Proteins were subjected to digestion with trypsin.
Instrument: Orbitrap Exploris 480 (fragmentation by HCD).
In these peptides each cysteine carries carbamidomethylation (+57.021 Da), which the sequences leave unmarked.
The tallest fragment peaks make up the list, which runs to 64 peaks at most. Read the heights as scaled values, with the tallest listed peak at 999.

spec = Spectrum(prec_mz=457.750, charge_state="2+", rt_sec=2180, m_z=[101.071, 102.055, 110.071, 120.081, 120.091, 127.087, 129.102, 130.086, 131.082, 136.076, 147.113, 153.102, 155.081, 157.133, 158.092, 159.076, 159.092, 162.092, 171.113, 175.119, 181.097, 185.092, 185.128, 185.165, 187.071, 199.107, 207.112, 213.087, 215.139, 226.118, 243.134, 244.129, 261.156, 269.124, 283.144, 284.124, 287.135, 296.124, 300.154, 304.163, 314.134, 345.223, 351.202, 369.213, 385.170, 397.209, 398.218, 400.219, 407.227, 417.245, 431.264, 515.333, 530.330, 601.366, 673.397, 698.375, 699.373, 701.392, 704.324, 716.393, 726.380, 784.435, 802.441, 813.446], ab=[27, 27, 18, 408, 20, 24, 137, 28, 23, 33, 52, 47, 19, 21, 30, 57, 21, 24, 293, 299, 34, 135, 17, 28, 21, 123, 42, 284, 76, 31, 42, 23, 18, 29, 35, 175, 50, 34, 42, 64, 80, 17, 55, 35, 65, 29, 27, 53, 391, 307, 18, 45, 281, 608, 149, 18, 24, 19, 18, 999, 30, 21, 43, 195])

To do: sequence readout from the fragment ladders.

Precursor: m/z 457.750; charge: 2+; neutral mass: 913.485 Da.

y ladder, starting at 19.018 for water plus a proton, read from the C-terminus:
y1 175.119: +156.101 = R
y2 304.163: +129.044 = E
y3 417.245: +113.082 = L/I
y4 530.330: +113.085 = L/I
y5 601.366: +71.036 = A
y6 716.393: +115.027 = D
y7 813.446: +97.053 = P
Final y -> MH+: 101.05 = T

Starting from a proton (1.007), the b series reads from the N-terminus:
b2 199.107: +198.100 = tentatively P + T, order unknown
b3 314.134: +115.027 = D
b4 385.170: +71.036 = A

Matched to TPDAIIER, 913.487 Da calc. Caveat: nothing in these steps tells L from I.

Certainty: confident
Ions assigned: [(716.393, "y6"), (601.366, "y5"), (407.227, "y7 2+"), (417.245, "y3"), (175.119, "y1"), (171.113, "a2"), (213.087, "internal-PD"), (530.330, "y4"), (813.446, "y7"), (284.124, "internal-PDA"), (185.092, "internal-PD-CO"), (199.107, "b2"), (314.134, "b3"), (215.139, "internal-IE-CO"), (385.170, "b4"), (304.163, "y2"), (159.076, "internal-DA-CO"), (400.219, "y3-NH3"), (287.135, "y2-NH3"), (243.134, "internal-IE"), (300.154, "internal-DAI"), (181.097, "b2-H2O"), (296.124, "b3-H2O"), (158.092, "y1-NH3"), (397.209, "internal-PDAI"), (102.055, "imm. E"), (398.218, "y7-H2O 2+"), (699.373, "y6-NH3"), (187.071, "internal-DA"), (157.133, "internal-AI-CO"), (185.128, "internal-AI")]